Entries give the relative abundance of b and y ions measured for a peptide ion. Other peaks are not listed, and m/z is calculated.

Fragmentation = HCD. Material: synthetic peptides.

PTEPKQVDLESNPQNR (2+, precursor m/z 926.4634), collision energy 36
175.119 12 y1
199.108 18 b2
289.162 5 y2
328.150 15 b3
514.273 58 y4
553.298 5 b5
628.316 17 y5
681.357 13 b6
714.365 13 y12^2+
715.348 50 y6
762.892 28 y13^2+
780.425 5 b7
844.391 36 y7
895.452 6 b8
957.475 84 y8
1072.502 100 y9
1171.570 88 y10
1299.629 60 y11
1427.724 6 y12
1524.776 29 y13

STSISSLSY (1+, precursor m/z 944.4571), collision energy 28
182.081 7 y1
189.087 22 b2
269.113 100 y2
276.119 49 b3
382.197 24 y3
389.203 88 b4
469.229 15 y4
476.235 83 b5
556.261 41 y5
563.267 56 b6
669.345 12 y6
676.351 32 b7
756.377 5 y7
763.383 27 b8

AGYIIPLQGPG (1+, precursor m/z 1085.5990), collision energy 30
173.092 13 y2
230.114 3 y3
292.129 38 b3
358.172 20 y4
405.213 41 b4
471.256 3 y5
518.297 9 b5
568.309 100 y6
615.350 7 b6
681.393 10 y7
728.434 3 b7
856.493 4 b8
913.514 2 b9

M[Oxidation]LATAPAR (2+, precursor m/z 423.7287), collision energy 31
175.119 10 y1
261.127 25 b2
332.164 17 b3
343.209 21 y3
414.246 17 y4
515.294 58 y5
586.331 100 y6
699.415 14 y7

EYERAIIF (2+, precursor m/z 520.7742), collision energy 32
166.086 84 y1
279.170 28 y2
578.257 11 b4
649.294 39 b5
748.435 22 y6
762.378 100 b6
875.462 37 b7

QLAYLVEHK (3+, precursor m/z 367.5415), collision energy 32
147.113 21 y1
207.111 87 y3^2+
242.150 19 b2
256.645 4 y4^2+
284.172 100 y2
313.187 35 b3
394.719 10 y6^2+
413.214 46 y3
430.237 38 y7^2+
476.250 10 b4
512.283 85 y4
625.367 63 y5
788.430 13 y6
859.467 2 y7